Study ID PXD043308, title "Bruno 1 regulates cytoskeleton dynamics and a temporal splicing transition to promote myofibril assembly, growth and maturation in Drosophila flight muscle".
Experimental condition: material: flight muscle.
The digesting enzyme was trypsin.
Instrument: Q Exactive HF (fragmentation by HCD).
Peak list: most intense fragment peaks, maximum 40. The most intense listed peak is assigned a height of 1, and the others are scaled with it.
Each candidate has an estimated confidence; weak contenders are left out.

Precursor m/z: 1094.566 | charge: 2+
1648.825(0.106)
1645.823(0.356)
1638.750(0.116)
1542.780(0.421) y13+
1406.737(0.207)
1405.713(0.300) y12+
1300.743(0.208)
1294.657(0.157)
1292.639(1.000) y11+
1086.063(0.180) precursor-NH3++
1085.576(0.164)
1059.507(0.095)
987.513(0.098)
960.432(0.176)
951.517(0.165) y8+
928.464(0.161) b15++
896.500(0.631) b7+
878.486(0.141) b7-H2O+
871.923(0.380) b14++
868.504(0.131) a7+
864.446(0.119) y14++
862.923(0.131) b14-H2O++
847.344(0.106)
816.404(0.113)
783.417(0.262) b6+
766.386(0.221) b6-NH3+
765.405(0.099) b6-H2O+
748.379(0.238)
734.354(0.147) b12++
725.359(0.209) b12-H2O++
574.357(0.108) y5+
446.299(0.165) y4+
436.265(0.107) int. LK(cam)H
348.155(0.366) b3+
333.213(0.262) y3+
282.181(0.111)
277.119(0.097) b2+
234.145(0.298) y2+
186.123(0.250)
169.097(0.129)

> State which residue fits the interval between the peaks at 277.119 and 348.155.
Here the gap is 71.036, a match for alanine (A) with its residue mass of 71.037.

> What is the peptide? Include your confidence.
1. EFALK(cam)HLPEDETFQLVSK, 90%

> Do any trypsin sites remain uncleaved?
No missed cleavages.

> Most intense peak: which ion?
Ion: y11+. m/z: 1292.639. Corresponds to the last 11 residues (PEDETFQLVSK), charge 1+.

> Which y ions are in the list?
y2, y3, y4, y5, y8, y11, y12, y13 and y14.

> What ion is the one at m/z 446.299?
You are looking at y4+ at m/z 446.299, which corresponds to the last 4 residues (LVSK), charge 1+.